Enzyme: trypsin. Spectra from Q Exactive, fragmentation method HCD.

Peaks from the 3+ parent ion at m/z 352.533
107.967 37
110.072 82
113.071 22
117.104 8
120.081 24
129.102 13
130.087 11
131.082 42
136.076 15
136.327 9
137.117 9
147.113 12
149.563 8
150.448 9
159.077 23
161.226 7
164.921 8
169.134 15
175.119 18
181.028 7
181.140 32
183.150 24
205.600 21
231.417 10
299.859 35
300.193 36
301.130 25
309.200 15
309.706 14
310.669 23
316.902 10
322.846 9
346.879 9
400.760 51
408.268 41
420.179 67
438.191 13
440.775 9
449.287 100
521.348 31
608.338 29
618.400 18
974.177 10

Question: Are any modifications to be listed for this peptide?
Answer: Yes. Present: a heavy SILAC label on R8.

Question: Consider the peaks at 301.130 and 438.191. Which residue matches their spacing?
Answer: The spacing comes out at 137.061. That corresponds to histidine (H), residue mass 137.059.

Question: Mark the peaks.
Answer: imm H = 110.072; imm Y = 136.076; y1 = 181.140; b2 = 301.130; y2 = 309.200; y5^2 = 309.706; y3 = 408.268; b3-H2O = 420.179; b3 = 438.191; y4 = 521.348; y5 = 618.400

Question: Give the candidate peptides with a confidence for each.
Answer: HYHPIVQR(+6.02) (very strong, 99%)

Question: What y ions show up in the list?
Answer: y1, y2, y3, y4 and y5.

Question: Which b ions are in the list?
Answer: b2 and b3.

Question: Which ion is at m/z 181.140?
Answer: m/z 181.140, ion y1, the last residue (R), charge 1+.